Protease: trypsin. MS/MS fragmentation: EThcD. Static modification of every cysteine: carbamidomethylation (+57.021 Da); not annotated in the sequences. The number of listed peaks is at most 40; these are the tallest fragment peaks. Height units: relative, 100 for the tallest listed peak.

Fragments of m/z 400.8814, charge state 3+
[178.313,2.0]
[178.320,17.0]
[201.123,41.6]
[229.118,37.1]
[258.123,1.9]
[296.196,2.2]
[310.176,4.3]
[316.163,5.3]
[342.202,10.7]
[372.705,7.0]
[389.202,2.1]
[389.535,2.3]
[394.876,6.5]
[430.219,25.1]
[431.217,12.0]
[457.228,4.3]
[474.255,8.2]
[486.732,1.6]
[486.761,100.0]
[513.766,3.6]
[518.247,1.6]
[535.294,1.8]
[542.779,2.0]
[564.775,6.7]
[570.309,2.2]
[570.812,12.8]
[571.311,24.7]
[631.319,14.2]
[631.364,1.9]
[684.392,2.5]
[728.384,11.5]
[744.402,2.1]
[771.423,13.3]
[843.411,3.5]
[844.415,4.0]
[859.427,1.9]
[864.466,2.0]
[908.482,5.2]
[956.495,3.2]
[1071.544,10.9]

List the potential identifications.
{"DLLDIPSHYK": 0.99}

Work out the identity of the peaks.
[(310.176, "y2"), (631.319, "y5"), (316.163, "y5++"), (744.402, "y6"), (372.705, "y6++"), (859.427, "y7"), (430.219, "y7++"), (486.761, "y8++"), (431.217, "z3"), (518.247, "z4"), (728.384, "z6"), (843.411, "z7"), (956.495, "z8"), (535.294, "z9++"), (229.118, "b2"), (342.202, "b3"), (457.228, "b4"), (570.309, "b5"), (474.255, "c4"), (684.392, "c6"), (771.423, "c7"), (908.482, "c8"), (1071.544, "c9"), (844.415, "z7+H"), (201.123, "a2"), (394.876, "precursor-H2O+++")]